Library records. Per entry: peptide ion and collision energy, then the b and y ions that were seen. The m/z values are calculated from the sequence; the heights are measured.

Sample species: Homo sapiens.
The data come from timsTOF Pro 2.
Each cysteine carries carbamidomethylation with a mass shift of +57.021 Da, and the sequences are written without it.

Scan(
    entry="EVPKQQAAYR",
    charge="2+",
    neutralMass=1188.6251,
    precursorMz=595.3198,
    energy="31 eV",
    ions={338.182: (338, "y2"), 409.219: (113, "y3"), 480.257: (543, "y4"), 608.315: (426, "y5"), 736.374: (1000, "y6"), 852.457: (67, "b8"), 864.469: (267, "y7"), 961.521: (549, "y8")}
)

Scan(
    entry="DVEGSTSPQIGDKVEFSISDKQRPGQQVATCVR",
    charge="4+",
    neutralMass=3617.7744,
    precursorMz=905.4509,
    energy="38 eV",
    ions={636.336: (295, "y11++"), 676.278: (477, "b7"), 700.365: (375, "y12++"), 865.442: (489, "y15++"), 965.500: (614, "y17++"), 1217.137: (1000, "y21++")}
)

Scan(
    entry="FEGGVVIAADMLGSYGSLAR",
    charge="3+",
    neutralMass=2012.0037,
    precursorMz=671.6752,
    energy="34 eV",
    ions={490.230: (875, "b5"), 589.298: (875, "b6"), 666.357: (411, "y6"), 702.382: (1000, "b7"), 773.419: (857, "b8"), 810.410: (179, "y8"), 923.495: (625, "y9"), 1054.535: (929, "y10")}
)

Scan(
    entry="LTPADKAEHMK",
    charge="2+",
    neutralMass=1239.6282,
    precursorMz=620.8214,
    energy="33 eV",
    ions={278.153: (584, "y2"), 415.212: (431, "y3"), 615.292: (338, "y5"), 743.387: (738, "y6"), 858.414: (477, "y7"), 929.451: (369, "y8"), 1026.504: (1000, "y9")}
)